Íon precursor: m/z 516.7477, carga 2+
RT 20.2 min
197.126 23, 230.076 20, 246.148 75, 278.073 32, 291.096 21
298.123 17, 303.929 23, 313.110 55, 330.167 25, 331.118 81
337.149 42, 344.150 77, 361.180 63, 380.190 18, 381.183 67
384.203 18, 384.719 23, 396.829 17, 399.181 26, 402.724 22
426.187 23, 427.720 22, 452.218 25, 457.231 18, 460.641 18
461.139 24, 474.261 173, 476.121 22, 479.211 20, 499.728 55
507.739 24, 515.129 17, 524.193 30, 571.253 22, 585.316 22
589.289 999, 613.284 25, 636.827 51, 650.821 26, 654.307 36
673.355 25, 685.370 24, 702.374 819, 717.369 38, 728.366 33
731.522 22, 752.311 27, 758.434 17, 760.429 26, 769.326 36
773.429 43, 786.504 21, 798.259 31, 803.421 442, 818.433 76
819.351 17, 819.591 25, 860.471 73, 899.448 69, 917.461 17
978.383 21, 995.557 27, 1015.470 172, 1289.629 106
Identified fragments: 589.289 y5+; 702.374 y6+; 803.421 y7+; 474.261 y4+; 331.118 b3+; 344.150 y3-NH3+; 899.448 y8-H2O+; 361.180 y3+; 313.110 b3-H2O+; 654.307 b6-H2O+; 769.326 b7-H2O+; 507.739 p-H2O++; 426.187 b4-H2O+; 230.076 b2+; 457.231 y4-NH3+; 917.461 y8+
Top hit: DNTLDLDAR - 99%
Precursor error: -7.3 ppm
Share of listed intensity explained: 64%
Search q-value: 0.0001
Source protein: Amino acid transporter (PDIGIT_LOCUS15264, A0A9W4UTH7)
Precursor neutral mass: 1031.481 Da

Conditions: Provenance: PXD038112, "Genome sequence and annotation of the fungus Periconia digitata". The sample was sourced from Periconia digitata. Sample conditions: strain: Y3 (CNCM I-4278); material: mycelium. Proteins were digested with trypsin. The mass spectrometer used for acquisition was timsTOF Pro.